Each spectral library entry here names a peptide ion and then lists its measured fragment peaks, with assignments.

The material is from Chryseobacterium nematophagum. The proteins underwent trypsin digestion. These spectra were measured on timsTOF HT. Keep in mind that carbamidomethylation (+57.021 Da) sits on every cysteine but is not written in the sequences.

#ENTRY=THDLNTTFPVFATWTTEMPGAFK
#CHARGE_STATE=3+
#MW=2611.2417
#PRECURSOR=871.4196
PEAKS
2594.246|100
981.468|83 = y9
519.293|64 = y5
865.415|56 = prec-H2O 3+
930.427|56 = b8
1445.708|48 = b13
650.335|42 = y6
880.425|39 = y8
1167.545|34 = y10
1344.666|32 = b12
1025.464|31
779.373|30 = y7
865.761|29 = prec-NH3 3+
1613.780|29 = b14-H2O
1682.829|28 = y15
1427.691|26 = b13-H2O
783.363|24 = b7
982.494|23
2576.226|23
2112.925|22
1126.540|21 = b10
660.344|20
1326.644|18 = b12-H2O
637.813|16
1057.971|16
1798.862|16
2286.056|16
1815.867|15 = b16-H2O
624.262|15
1596.763|14
912.423|14 = b8-H2O
996.512|14
1268.588|14 = y11
1167.569|14
584.278|13 = y10 2+
2319.074|13 = b21
765.350|13 = b7-H2O
1448.703|12
1281.630|12
589.314|12
2398.115|12
1713.811|12
637.318|11 = b11 2+
488.252|11
563.774|11 = b10 2+
1825.860|11
2600.034|11
793.389|11 = y14 2+
1486.712|11 = y13
1427.685|10
705.331|10
1197.592|10
972.958|10 = b17-H2O 2+
1631.782|9 = b14
2616.318|9
590.303|9
866.923|9 = b15 2+
2117.946|9
1615.778|9
499.263|9
1685.824|9
909.439|8
520.308|8
1046.462|8
Estimated confidence: 0.99

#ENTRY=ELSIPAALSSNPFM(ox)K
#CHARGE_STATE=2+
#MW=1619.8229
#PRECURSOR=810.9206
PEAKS
1178.591|100 = y11
312.157|15 = b3-H2O
1114.592|14 = y11-CH4SO
425.239|11 = b4-H2O
1622.811|10
330.165|9 = b3
1619.822|8
538.270|7 = y4
1619.869|7
939.461|7 = y8
664.369|6 = b7-H2O
1010.493|6 = y9
415.255|6 = a4
1291.684|6 = y12
977.534|6
826.378|6 = y7
826.371|6
373.207|5
1009.508|4
294.144|4 = y2
379.236|4
992.533|4
642.309|4
761.374|3
1619.743|3
739.346|3 = y6
397.244|3
508.215|3
1114.570|3
243.134|3 = b2
652.312|3 = y5
1622.754|3
674.345|3
1378.708|3 = y13
668.317|3
738.359|3
652.320|2
777.458|2 = b8-H2O
443.252|2 = b4
620.302|2
623.296|2
641.329|2
875.461|2 = y8-CH4SO
1290.667|2
1180.621|2 = b12
1605.823|2
1161.585|2
1081.545|2 = y10
944.482|2
1337.641|2
343.161|2
1021.568|2
864.450|2
1604.724|2
1297.692|2
1180.571|2
878.505|2
300.152|2
508.266|2
731.434|2
482.261|2
621.289|2
1098.517|2
1245.601|2
Estimated confidence: 0.99

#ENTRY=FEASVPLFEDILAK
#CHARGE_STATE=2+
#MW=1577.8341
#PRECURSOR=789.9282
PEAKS
1045.593|100 = y9
417.177|20 = b4-H2O
835.455|9 = y7
506.260|8 = a5
534.256|7 = b5
488.251|7
602.282|7 = int. PLFED
828.447|7
348.155|7 = b3
1302.730|7 = y12
445.206|6
516.243|6 = b5-H2O
715.363|5 = int. PLFEDI
1231.702|4 = y11
435.184|4 = b4
277.115|4 = b2
1231.680|4
572.833|4 = y10 2+
899.486|3
1144.661|3 = y10
278.124|3
249.119|3
369.175|3
948.550|3
669.370|3
1054.570|2
688.378|2
1125.599|2
435.192|2
854.435|2
387.179|2
780.917|2 = prec-H2O 2+
1352.592|2
311.169|2
498.243|2
899.504|2
487.258|2 = int. PLFE
781.435|2
277.124|2
559.345|2 = y5
591.308|2
688.390|1 = y6
1039.480|1
834.931|1
584.274|1
891.453|1 = b8
717.368|1
556.276|1
715.377|1
854.448|1
346.137|1
543.270|1
303.167|1
632.281|1
891.473|1
792.170|1
1507.705|1
1448.778|1
568.302|1
697.364|1
941.495|1
979.492|1
800.446|1
516.208|1
Estimated confidence: 0.99

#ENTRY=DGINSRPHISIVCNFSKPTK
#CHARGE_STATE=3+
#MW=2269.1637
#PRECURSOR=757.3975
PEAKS
2270.176|100 = prec
2252.158|9
1190.629|7 = b11
877.429|7 = b8
2267.941|6
981.483|5 = y8
1059.535|4 = b10-H2O
990.511|4 = b9
539.276|4 = b10 2+
1289.695|3 = b12
1080.552|3 = y9
1925.965|3 = b17
1172.618|3 = b11-H2O
821.456|3 = y7
1280.666|3 = y11
2251.908|2
345.214|2 = y3
963.488|2 = b17 2+
962.518|2 = a9
1630.762|2
849.437|2 = a8
1162.636|2 = a11
1449.730|2 = b13
645.357|2 = b12 2+
1624.748|2
560.339|2 = y5
719.058|2 = y19 3+
676.344|2
2124.068|2 = b19
2271.949|2
1188.547|2
707.408|1 = y6
993.026|1 = y17 2+
1563.757|1 = b14
1710.842|1 = b15
750.979|1
1570.725|1
1792.812|1
643.321|1 = b6
1894.875|1
1627.865|1 = y14
1710.850|1
1514.295|1
2097.128|1
1261.706|1 = a12
1188.569|1
1529.713|1
1968.018|1 = y17-NH3
711.370|1
811.872|1
2140.088|1
1612.734|1
1187.566|1
2157.138|1
2274.646|1
1378.653|1
Estimated confidence: 0.99

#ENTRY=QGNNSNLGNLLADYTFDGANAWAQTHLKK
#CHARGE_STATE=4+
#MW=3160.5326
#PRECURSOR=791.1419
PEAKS
2036.977|100 = y18
1012.481|56 = b10
1965.949|48 = y17
2150.074|47 = y19
899.400|38 = b9
1850.912|33 = y16
1587.814|27
1019.504|25
844.429|23 = y15 2+
1974.036|21
995.450|19 = b10-NH3
881.373|18 = b9-H2O
2371.158|16
793.910|13 = y14 2+
615.246|12 = b6
1945.000|12
2018.975|11 = y18-H2O
3166.519|10
1973.030|10
825.490|10 = y7
1420.716|10
1767.877|10
1439.753|9 = y13
3162.557|9
1687.887|9 = y15
1568.716|8
1669.840|8 = y15-H2O
711.306|8 = b7-NH3
1981.984|8
2226.092|8
3160.361|7
2434.214|7 = y22
1324.711|7 = y12
1421.748|7 = y13-H2O
976.442|7
721.358|7
2973.992|7
994.453|6 = b10-H2O
1574.817|6
983.481|6 = y17 2+
626.403|6 = y5
770.826|6
1441.750|6
1833.912|6 = y16-NH3
525.354|6 = y4
484.181|6 = b5-NH3
693.277|6
598.225|5 = b6-NH3
2089.090|5
1781.960|5
754.460|5 = y6
784.384|5
1448.792|5
2353.221|5
2114.073|5
1490.734|5
1539.822|5
628.318|5
768.321|5 = b8-NH3
785.346|5 = b8
1781.947|5
1539.831|5
2124.071|5
728.334|5 = b7
Estimated confidence: 0.99